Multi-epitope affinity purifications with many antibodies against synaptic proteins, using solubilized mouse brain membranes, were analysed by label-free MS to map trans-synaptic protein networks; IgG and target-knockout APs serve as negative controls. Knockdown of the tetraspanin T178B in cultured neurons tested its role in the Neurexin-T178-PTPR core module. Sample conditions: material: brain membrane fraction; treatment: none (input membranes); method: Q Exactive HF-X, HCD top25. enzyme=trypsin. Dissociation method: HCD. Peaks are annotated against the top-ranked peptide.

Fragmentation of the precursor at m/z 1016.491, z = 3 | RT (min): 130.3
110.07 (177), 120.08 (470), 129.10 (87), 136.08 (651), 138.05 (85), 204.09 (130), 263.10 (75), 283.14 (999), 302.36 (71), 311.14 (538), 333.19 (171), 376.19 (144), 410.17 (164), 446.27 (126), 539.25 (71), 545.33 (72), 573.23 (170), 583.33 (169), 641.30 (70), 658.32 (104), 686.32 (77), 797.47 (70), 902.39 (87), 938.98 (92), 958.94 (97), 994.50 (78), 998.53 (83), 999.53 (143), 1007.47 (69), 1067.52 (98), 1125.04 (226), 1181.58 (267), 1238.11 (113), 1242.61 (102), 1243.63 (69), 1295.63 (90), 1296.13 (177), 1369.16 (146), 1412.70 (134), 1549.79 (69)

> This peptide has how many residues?
It contains 25 residues.

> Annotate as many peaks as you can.
110.07 is H immonium | 120.08 is F immonium | 129.10 is y1-H2O | 136.08 is Y immonium | 263.10 is int FD | 283.14 is a2 | 311.14 is b2 | 333.19 is y2 | 376.19 is int FDL | 410.17 is int FFD | 446.27 is y3 | 573.23 is b4 | 583.33 is y4 | 658.32 is a5 | 686.32 is b5 | 797.47 is y6 | 938.98 is y16++ | 994.50 is y17-NH3++ | 1067.52 is y18++ | 1125.04 is y19++ | 1181.58 is y20++ | 1238.11 is y21++ | 1242.61 is b10 | 1295.63 is y22++ | 1296.13 is y22++ 13C | 1369.16 is y23++ | 1412.70 is y12 | 1549.79 is y13

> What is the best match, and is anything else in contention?
YFFDLLDEQAQQHGISDQDTIHIWK, confident, 99%

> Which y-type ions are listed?
y2, y3, y4, y6, y12, y13, y16, y18, y19, y20, y21, y22 and y23.

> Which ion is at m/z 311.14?
For m/z 311.14, the assignment is b2: the first 2 residues (YF), charge 1+.

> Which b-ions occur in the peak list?
b2, b4, b5 and b10.

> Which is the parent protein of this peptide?
Plexin-B1 (Plxnb1, Q8CJH3, Mus musculus), residues 1937 to 1961; number of other genes with the same peptide: 1.